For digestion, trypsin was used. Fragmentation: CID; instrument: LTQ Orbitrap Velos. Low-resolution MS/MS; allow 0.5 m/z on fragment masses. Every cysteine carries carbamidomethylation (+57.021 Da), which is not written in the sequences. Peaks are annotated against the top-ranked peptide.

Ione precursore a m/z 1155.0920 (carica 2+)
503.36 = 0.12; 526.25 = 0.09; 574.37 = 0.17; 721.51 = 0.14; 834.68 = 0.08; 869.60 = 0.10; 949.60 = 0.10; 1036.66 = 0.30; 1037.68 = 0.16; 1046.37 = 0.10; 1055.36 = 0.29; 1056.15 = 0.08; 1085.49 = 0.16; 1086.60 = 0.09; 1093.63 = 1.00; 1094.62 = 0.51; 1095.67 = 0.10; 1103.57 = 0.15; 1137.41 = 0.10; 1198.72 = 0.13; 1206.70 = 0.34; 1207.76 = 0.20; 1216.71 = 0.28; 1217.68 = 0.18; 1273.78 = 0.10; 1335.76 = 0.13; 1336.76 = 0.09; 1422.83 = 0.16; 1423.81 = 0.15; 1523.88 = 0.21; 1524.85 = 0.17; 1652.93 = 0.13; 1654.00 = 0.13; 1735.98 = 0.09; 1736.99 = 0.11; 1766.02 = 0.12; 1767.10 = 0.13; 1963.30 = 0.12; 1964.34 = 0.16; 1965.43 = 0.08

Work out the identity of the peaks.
{"y5": 503.36, "y6": 574.37, "y7": 721.51, "y8": 834.68, "y9": 949.60, "y10": 1036.66, "y11": 1093.63, "y12": 1206.70, "y13": 1335.76, "y14": 1422.83, "y15": 1523.88, "y16": 1652.93, "y17": 1766.02, "y20^2+": 1055.36, "b10": 1103.57, "b11": 1216.71, "b12": 1273.78, "b16": 1735.98, "y20-18^2+": 1046.37, "b5-18": 526.25, "b8-18": 869.60, "b10-18": 1085.49, "b11-18": 1198.72, "y10 13C": 1037.68, "b10-18 13C": 1086.60, "y11 13C": 1094.62, "y12 13C": 1207.76, "b11 13C": 1217.68, "y13 13C": 1336.76, "y14 13C": 1423.81, "y15 13C": 1524.85, "y16 13C": 1654.00, "b16 13C": 1736.99, "y17 13C": 1767.10}

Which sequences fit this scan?
EAPFVLETSEIGSDLFAGVEAK (0.90)